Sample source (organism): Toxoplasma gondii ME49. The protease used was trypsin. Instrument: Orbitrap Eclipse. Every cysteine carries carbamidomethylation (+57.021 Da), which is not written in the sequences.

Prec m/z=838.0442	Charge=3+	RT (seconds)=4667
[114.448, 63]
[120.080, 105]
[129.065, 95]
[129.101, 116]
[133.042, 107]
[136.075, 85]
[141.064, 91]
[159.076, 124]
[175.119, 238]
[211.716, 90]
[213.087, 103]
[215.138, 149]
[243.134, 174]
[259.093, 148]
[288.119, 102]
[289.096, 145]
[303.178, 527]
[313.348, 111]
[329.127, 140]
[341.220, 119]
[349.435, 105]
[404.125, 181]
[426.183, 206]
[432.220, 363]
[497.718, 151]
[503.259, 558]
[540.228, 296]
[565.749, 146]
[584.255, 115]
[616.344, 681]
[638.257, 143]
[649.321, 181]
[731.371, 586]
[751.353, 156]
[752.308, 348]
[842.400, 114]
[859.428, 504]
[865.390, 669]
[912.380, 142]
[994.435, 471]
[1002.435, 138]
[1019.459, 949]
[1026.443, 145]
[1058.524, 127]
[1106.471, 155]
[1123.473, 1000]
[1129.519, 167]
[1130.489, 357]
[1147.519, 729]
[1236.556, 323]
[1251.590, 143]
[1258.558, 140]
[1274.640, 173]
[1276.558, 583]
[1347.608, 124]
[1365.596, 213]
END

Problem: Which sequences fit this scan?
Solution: NPPCAPDIEELEQCQDLAEQR (0.98)

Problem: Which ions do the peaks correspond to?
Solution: {"133.04": "imm. C(cam)", "175.12": "y1", "213.09": "internal-PD", "215.14": "internal-IE-CO", "243.13": "internal-IE", "259.09": "internal-EE", "289.10": "internal-QC", "303.18": "y2", "329.13": "internal-PCA", "404.13": "internal-CQD", "426.18": "internal-PPCA", "432.22": "y3", "503.26": "y4", "540.23": "b5", "565.75": "y9-NH3++", "584.26": "internal-PDIEE", "616.34": "y5", "638.26": "internal-PPCAPD", "731.37": "y6", "752.31": "b7", "842.40": "y7-NH3", "859.43": "y7", "865.39": "b8", "994.44": "b9", "1002.44": "y8-NH3", "1019.46": "y8", "1123.47": "b10", "1129.52": "y9-H2O", "1130.49": "y9-NH3", "1147.52": "y9", "1236.56": "b11", "1258.56": "y10-H2O", "1276.56": "y10", "1365.60": "b12"}